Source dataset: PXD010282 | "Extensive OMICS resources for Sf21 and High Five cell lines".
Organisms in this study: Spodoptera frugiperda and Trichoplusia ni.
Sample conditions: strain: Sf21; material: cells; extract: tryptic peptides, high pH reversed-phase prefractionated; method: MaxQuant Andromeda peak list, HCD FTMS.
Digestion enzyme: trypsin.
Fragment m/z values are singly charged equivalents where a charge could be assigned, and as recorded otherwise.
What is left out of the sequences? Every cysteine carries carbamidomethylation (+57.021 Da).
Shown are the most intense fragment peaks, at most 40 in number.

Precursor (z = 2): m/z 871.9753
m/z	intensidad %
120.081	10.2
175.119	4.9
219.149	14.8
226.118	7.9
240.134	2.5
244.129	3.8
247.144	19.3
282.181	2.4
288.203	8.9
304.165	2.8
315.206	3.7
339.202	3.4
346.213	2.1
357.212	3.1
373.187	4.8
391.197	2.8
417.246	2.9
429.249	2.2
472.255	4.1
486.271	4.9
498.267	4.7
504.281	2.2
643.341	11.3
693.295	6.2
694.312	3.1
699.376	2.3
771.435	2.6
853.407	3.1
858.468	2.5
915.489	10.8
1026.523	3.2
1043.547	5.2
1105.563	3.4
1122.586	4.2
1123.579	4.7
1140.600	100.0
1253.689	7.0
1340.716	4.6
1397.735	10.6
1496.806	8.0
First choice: VFVGSLPQGSKPEELR
Certainty: firm
PTMs: none | Elemental formula: C78H127N21O24 | Monoisotopic mass: 1741.9363 Da | Share of listed intensity explained: 88% | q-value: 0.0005 | Observed mass: 1741.936 Da
Annotation: 175.119 [y1] | 288.203 [y2] | 417.246 [y3] | 643.341 [y5] | 771.435 [y6] | 858.468 [y7] | 915.489 [y8] | 1043.547 [y9] | 1140.600 [y10] | 1253.689 [y11] | 1340.716 [y12] | 1397.735 [y13] | 699.376 [y13²⁺] | 1496.806 [y14] | 247.144 [b2] | 346.213 [b3] | 1026.523 [y9-NH3] | 1122.586 [y10-H2O] | 1123.579 [y10-NH3] | 472.255 [b5-H2O] | 219.149 [a2] | 226.118 [int. PQ] | 244.129 [int. VGS] | 304.165 [int. FVG] | 339.202 [int. LPQ] | 357.212 [int. VGSL] | 391.197 [int. FVGS] | 498.267 [int. PQGSK] | 120.081 [immonium F]